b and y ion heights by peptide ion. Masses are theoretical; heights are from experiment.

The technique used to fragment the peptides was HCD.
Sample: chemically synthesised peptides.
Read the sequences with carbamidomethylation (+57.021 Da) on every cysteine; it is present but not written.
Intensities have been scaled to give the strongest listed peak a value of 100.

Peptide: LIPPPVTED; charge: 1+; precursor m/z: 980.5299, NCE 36
227.175	3	b2
263.087	2	y2
364.135	8	y3
560.256	20	y5
657.309	100	y6
754.362	35	y7

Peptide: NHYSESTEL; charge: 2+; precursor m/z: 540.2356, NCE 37
132.102	49	y1
252.109	100	b2
261.145	2	y2
415.172	56	b3
502.204	24	b4
631.247	20	b5
718.279	7	b6
819.327	2	b7
948.369	2	b8

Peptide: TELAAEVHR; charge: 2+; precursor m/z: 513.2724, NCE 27
175.119	10	y1
231.098	100	b2
306.167	4	y5++
312.178	8	y2
341.685	6	y6++
344.182	32	b3
398.227	46	y7++
411.246	14	y3
415.219	10	b4
462.749	8	y8++
486.256	6	b5
540.289	24	y4
611.326	64	y5
615.298	2	b6
682.363	91	y6
795.447	86	y7
851.426	2	b8
924.490	2	y8

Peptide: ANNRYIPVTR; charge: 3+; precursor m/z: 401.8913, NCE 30
175.119	8	y1
186.087	3	b2
228.619	3	b4++
236.648	22	y4++
276.167	9	y2
310.151	2	b5++
375.235	15	y3
456.231	19	b4
472.288	100	y4
509.793	6	y8++
566.815	5	y9++
619.295	29	b5
732.379	7	b6

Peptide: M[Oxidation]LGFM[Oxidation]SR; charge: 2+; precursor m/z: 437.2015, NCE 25
175.119	1	y1
261.127	20	b2
262.151	10	y2
318.148	4	b3
363.684	3	y6++
409.186	7	y3
556.255	13	y4
613.276	100	y5
726.360	16	y6